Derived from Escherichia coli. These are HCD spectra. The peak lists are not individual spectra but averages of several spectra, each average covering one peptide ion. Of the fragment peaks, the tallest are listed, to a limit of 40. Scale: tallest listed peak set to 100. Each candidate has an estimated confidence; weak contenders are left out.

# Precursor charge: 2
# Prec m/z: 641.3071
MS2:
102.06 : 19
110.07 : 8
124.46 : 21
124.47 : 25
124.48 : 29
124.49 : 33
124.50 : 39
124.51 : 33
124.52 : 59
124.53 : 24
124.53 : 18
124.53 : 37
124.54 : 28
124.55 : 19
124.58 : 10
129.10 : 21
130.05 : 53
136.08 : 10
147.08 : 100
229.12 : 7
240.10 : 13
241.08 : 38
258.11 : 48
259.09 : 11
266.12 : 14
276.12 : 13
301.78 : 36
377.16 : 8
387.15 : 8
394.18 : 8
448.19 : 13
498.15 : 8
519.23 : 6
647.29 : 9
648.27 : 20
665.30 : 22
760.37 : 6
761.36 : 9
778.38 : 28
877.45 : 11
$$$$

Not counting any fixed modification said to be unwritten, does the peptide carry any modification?
Modifications to report: none.

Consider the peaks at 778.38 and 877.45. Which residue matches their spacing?
A gap of 99.07 fits valine (V), residue mass 99.07.

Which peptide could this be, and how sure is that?
* QHQAAELVEEQ | high, 99%

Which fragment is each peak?
* 147.08 = y1
* 130.05 = y1-NH3
* 258.11 = y2-H2O
* 778.38 = b7
* 665.30 = b6
* 648.27 = b6-NH3
* 102.06 = imm(E)
* 266.12 = b2
* 448.19 = b4-NH3
* 276.12 = y2
* 259.09 = y2-NH3
* 877.45 = b8
* 761.36 = b7-NH3
* 647.29 = b6-H2O
* 387.15 = y3-H2O
* 377.16 = b3-NH3
* 110.07 = imm(H)
* 394.18 = b3
* 229.12 = int(VE)
* 519.23 = b5-NH3
* 760.37 = b7-H2O

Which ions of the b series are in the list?
b2, b3, b6, b7 and b8.

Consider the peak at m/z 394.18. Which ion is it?
The m/z 394.18 peak is b3, meaning the first 3 residues (QHQ), charge 1+.

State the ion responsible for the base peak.
m/z 147.08 = y1; the last residue (Q), charge 1+.